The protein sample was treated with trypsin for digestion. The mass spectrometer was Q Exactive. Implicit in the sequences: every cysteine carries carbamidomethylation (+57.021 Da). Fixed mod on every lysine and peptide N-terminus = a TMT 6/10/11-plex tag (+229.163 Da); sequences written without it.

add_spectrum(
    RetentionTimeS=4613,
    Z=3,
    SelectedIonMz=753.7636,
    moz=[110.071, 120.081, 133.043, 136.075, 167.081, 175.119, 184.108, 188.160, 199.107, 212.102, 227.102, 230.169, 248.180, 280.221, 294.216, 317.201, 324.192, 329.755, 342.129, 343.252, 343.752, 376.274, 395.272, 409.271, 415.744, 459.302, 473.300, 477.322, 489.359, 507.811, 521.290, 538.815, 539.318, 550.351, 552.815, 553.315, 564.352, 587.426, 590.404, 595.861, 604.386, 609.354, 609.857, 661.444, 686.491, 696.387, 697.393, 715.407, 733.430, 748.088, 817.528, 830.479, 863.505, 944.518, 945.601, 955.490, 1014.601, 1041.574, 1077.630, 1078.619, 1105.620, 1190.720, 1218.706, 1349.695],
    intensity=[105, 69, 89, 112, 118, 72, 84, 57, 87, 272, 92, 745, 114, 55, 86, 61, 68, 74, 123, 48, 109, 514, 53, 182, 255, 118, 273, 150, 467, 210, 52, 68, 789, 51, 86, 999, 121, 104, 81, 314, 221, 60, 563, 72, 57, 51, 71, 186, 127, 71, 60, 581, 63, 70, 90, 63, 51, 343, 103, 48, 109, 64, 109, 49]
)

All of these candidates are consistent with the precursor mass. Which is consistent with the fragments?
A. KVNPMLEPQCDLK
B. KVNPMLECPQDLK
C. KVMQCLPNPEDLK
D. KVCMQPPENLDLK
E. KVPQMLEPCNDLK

C fits best. The b and y ions that match come to 7 for A, 7 for B, 22 for C, 9 for D and 7 for E.

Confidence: 0.99
Peak assignments: Imm-C(cam) = 133.043, int(PN-CO) = 184.108, int(PE-CO) = 199.107, int(PN) = 212.102, int(PE) = 227.102, cleaved tag = 230.169, b(1) 2+ = 294.216, int(PED) = 342.129, b(2) 2+ = 343.752, y(1) = 376.274, b(3) 2+ = 409.271, y(5) 2+ = 415.744, b(4) 2+ = 473.300, y(2) = 489.359, y(7) 2+ = 521.290, b(5) 2+ = 553.315, b(1) = 587.426, y(3) = 604.386, b(6) 2+ = 609.857, b(2) = 686.491, b(8) 2+ = 715.407, y(4) = 733.430, prec-NH3 3+ = 748.088, b(3) = 817.528, y(5) = 830.479, y(6) = 944.518, b(4) = 945.601, y(7) = 1041.574, a(5) = 1077.630, b(5) = 1105.620, b(6) = 1218.706